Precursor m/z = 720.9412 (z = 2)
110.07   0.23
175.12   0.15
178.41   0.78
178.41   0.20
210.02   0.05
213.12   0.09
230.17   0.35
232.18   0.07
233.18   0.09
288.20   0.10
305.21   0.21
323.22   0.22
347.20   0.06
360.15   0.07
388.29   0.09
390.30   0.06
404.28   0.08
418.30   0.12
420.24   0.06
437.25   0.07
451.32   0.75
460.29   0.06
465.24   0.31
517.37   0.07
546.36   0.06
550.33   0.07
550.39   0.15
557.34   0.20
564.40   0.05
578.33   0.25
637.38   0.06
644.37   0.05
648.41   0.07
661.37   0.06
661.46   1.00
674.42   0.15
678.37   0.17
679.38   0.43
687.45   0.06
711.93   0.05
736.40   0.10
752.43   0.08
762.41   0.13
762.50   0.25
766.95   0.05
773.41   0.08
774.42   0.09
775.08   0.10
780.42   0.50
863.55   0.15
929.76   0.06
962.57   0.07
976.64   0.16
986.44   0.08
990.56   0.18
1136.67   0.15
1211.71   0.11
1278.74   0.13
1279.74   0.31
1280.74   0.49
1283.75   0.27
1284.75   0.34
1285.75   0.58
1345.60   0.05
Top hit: (+304.21)-C(+57.02)LTTPIK(+304.21)
Match confidence: 99%
Modified residues: a TMTpro tag on the N-terminus, carbamidomethylation on C1 and a TMTpro tag on K7
Calculated monoisotopic mass: 1439.8667 Da
Mass error: +0.8 ppm
Matched intensity: 41%
Bond coverage: 6 of 6
Observed mass: 1439.868 Da
Residues whose order the peaks leave open: none
Matched peaks: 451.32 (y(1)), 564.40 (y(2)), 661.46 (y(3)), 762.50 (y(4)), 863.55 (y(5)), 976.64 (y(6)), 465.24 (b(1)), 578.33 (b(2)), 679.38 (b(3)), 780.42 (b(4)), 990.56 (b(6)), 661.37 (b(3)-H2O), 762.41 (b(4)-H2O), 437.25 (a(1)), 550.33 (a(2)), 752.43 (a(4)), 962.57 (a(6)), 711.93 (prec-H2O 2+), 305.21 (whole tag)

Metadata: Origin (species): Homo sapiens. Conditions of this sample: strain: HCT116; material: cell lysate; extract: soluble fraction after 48-58 °C heat gradient; multiplexed treatments: water control, O-acetyl-ADP-ribose, ADP-ribose, nicotinamide, NAD, AMP (1 mM each). Enzyme: trypsin. MS/MS on Orbitrap Fusion Lumos, fragmentation by HCD.